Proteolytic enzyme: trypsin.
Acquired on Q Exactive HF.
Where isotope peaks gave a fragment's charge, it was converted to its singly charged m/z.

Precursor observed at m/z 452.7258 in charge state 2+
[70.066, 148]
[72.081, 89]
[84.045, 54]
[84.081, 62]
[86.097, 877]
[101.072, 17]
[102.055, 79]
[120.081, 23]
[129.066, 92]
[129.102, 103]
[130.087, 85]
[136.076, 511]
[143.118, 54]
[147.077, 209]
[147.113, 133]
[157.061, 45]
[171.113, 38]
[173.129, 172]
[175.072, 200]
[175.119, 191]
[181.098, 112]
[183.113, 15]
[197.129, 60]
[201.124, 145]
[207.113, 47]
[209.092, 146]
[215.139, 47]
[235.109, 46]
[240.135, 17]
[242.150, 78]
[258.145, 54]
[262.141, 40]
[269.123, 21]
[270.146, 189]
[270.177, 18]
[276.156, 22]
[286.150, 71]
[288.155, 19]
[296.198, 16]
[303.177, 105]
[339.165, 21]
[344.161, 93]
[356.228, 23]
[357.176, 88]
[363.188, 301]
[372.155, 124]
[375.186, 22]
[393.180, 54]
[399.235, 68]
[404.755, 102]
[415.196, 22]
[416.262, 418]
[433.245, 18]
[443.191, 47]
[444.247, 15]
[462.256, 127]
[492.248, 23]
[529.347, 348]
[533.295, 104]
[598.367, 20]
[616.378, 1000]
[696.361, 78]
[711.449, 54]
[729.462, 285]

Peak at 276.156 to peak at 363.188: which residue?
Between the peaks lies a gap of 87.032, matching serine (S), for which the residue mass is 87.032.

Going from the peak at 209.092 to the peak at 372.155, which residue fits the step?
Here the gap is 163.063, a match for tyrosine (Y) with its residue mass of 163.063.

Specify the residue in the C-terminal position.
It is lysine (K).

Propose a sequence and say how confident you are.
[Gln->pyro-Glu]-QPYAVSEK
Confidence: almost certain
Other contenders: none in contention

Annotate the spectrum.
147.11 = y1 | 276.16 = y2 | 363.19 = y3 | 462.26 = y4 | 533.30 = y5 | 696.36 = y6 | 209.09 = b2 | 372.16 = b3 | 443.19 = b4 | 129.10 = y1-H2O | 130.09 = y1-NH3 | 258.15 = y2-H2O | 444.25 = y4-H2O | 84.05 = a1 | 181.10 = a2 | 344.16 = a3 | 415.20 = a4 | 70.07 = imm P | 72.08 = imm V | 84.08 = imm K-NH3 | 101.07 = imm Q | 102.06 = imm E | 136.08 = imm Y